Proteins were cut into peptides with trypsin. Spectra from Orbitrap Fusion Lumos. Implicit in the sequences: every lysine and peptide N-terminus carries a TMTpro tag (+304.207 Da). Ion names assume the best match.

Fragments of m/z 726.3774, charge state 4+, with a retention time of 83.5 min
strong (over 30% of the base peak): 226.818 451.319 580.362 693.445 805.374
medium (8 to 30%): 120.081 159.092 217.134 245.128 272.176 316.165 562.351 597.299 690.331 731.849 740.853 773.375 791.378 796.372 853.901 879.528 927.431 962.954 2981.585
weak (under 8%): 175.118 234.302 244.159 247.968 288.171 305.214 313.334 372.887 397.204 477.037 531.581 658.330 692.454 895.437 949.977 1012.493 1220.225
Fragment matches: 451.319 is y1 +K | 580.362 is y2 +E | 693.445 is y3 +L | 879.528 is y4 +W | 597.299 is b7 2+ | 690.331 is b9 2+ +AD | 740.853 is b10 2+ +T | 805.374 is b11 2+ +E | 853.901 is b12 2+ +P | 927.431 is b13 2+ +F | 962.954 is b14 2+ +A | 1012.493 is b15 2+ +V | 562.351 is y2-H2O | 731.849 is b10-H2O 2+ | 796.372 is b11-H2O 2+ | 217.134 is PF-CO internal | 245.128 is PF internal | 316.165 is PFA internal | 120.081 is immonium F | 159.092 is immonium W | 305.214 is tag ion
Rank 1: RQQEM(+15.99)EAADTEPFAVWLEK
Chance of being right: 0.99
Calculated monoisotopic mass: 2901.4828 Da
Precursor error: -0.8 ppm
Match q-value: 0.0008
Neutral mass: 2901.480 Da
Order taken from the database: R1-A7, A8-D9